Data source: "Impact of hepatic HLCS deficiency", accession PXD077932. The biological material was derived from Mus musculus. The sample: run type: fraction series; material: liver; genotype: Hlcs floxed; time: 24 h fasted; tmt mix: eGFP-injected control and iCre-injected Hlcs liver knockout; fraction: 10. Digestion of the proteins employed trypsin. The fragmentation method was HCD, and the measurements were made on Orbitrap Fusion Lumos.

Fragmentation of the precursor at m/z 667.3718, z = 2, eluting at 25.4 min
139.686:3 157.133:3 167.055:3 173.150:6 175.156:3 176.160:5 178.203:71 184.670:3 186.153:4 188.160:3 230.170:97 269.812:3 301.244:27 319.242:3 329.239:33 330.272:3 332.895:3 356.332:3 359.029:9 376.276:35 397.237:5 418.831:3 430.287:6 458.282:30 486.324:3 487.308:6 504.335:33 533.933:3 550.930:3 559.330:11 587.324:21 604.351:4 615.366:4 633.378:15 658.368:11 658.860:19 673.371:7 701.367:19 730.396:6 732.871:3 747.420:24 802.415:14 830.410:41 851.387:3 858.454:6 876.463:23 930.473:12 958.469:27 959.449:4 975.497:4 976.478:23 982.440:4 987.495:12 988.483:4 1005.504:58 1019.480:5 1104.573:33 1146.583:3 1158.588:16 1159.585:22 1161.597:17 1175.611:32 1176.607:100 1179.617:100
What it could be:
1. [+229.1629]-VEENEQK[+229.1629] (0.99)
Modifications: a TMT 6/10/11-plex tag on the N-terminus and a TMT 6/10/11-plex tag on K7
Theoretical neutral mass: 1332.7291 Da
Matched intensity: 54%
Backbone bonds with an ion: 6 of 6
Source protein: Protein diaphanous homolog 2 (Diaph2, O70566)
Position in protein: 489-495
Residues the ladder does not order: none
Assignments: 230.170 whole tag, 1005.504 y6, 830.410 b5, 376.276 y1, 504.335 y2, 329.239 b1, 458.282 b2, 301.244 a1, 958.469 b6, 747.420 y4, 876.463 y5, 587.324 b3, 701.367 b4, 658.860 p-NH3²⁺, 633.378 y3, 802.415 a5, 930.473 a6, 987.495 y6-H2O, 559.330 a3, 658.368 p-H2O²⁺, 673.371 a4, 430.287 a2, 487.308 y2-NH3, 730.396 y4-NH3, 858.454 y5-H2O, 615.366 y3-H2O, 988.483 y6-NH3, 486.324 y2-H2O